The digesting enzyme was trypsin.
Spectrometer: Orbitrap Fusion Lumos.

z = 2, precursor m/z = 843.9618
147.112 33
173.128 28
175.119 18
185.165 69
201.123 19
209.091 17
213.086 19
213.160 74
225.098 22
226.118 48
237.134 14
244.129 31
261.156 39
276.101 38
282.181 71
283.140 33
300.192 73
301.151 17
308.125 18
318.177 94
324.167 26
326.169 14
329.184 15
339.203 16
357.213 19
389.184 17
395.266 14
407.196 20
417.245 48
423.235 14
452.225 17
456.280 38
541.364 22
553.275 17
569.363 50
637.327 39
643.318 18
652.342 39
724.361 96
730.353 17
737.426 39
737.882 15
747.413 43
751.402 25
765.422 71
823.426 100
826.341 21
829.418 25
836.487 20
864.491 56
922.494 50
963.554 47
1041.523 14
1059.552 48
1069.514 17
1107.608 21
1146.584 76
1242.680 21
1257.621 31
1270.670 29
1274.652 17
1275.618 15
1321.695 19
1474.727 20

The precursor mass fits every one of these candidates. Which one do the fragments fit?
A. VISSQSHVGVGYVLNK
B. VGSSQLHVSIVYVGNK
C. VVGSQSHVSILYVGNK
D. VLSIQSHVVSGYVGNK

Option D.

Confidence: confident
Identified fragments: 147.11 -> y1 +K | 261.16 -> y2 +N | 318.18 -> y3 +G | 417.25 -> y4 +V | 637.33 -> y6 +GY | 724.36 -> y7 +S | 823.43 -> y8 +V | 922.49 -> y9 +V | 1059.55 -> y10 +H | 1146.58 -> y11 +S | 1274.65 -> y12 +Q | 737.88 -> y14^2+ +SI | 213.16 -> b2 +VL | 300.19 -> b3 +S | 765.42 -> b7 | 864.49 -> b8 +V | 963.55 -> b9 +V | 1107.61 -> b11 +SG | 1270.67 -> b12 +Y | 244.13 -> y2-NH3 | 301.15 -> y3-NH3 | 1257.62 -> y12-NH3 | 282.18 -> b3-H2O | 395.27 -> b4-H2O | 747.41 -> b7-H2O | 185.17 -> a2 | 737.43 -> a7 | 1242.68 -> a12 | 173.13 -> int(LS-CO) | 201.12 -> int(LS) | 225.10 -> int(SH) | 237.13 -> int(HV) | 308.13 -> int(SGY) | 324.17 -> int(SHV) | 329.18 -> int(SIQ) | 423.24 -> int(SHVV) | 452.23 -> int(QSHV)